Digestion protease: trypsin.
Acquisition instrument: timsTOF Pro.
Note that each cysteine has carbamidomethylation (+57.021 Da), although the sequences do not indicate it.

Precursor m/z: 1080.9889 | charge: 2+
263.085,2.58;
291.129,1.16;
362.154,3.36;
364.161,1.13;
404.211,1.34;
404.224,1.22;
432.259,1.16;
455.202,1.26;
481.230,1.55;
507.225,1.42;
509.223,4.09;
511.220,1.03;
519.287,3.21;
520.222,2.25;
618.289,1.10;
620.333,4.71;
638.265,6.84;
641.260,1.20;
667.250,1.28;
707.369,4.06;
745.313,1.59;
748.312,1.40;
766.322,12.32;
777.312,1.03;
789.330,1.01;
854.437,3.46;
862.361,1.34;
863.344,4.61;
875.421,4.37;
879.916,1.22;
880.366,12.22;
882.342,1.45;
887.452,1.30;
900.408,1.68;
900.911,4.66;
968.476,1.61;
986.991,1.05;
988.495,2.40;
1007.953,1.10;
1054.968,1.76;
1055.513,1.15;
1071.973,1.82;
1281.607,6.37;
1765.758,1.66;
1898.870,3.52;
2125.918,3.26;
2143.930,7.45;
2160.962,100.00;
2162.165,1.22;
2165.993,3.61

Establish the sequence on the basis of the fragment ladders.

Neutral precursor mass: 2159.963 Da, from m/z 1080.9889 at charge 2+.

Reading from the C-terminal end, the y series starts at water plus a proton (19.018):
y(n) 432.259: +413.241 = a gap of unknown composition
y(n) 519.287: +87.028 = S
y(n) 620.333: +101.046 = T
y(n) 707.369: +87.036 = S
y(n) 854.437: +147.068 = F
y(n) 968.476: +114.039 = N
y(n) 1055.513: +87.037 = S
y(n) 1281.607: +226.094 = perhaps E + P (order unknown)
y(n) 1898.870: +617.263 = a gap of unknown composition
Gap from the last y ion to MH+: 262.10 = perhaps D + F, or M + M (order unknown)

b ladder, read from the N-terminal end, beginning with a proton (1.007):
b2 263.085: +262.078 = perhaps D + F, or D + M(+15.99), or M + M (order unknown)
b3 362.154: +99.069 = V
b4 509.223: +147.069 = F
b5 638.265: +129.042 = E
b6 766.322: +128.057 = Q
b7 880.366: +114.044 = N

Together the steps give [gap 262.078]VFEQN[gap 226.094]SNFSTS[gap 413.241], with each open stretch written as its mass.

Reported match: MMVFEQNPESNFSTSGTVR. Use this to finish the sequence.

262.078: MM, 262.081 by calculation
226.094: PE, 226.095 by calculation
413.241: GTVR, 413.239 by calculation
The peptide's calculated mass is 2159.962 Da.

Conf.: secure
Peaks accounted for:
* 432.259 = y(4)
* 519.287 = y(5)
* 620.333 = y(6)
* 707.369 = y(7)
* 854.437 = y(8)
* 968.476 = y(9)
* 1055.513 = y(10)
* 1281.607 = y(12)
* 900.408 = y(16)^2
* 1898.870 = y(17)
* 263.085 = b(2)
* 362.154 = b(3)
* 509.223 = b(4)
* 638.265 = b(5)
* 766.322 = b(6)
* 880.366 = b(7)
* 748.312 = b(6)-H2O
* 862.361 = b(7)-H2O
* 863.344 = b(7)-NH3
* 481.230 = a(4)
* 1071.973 = precursor-H2O^2
* 2160.962 = precursor
* 507.225 = internal MVFE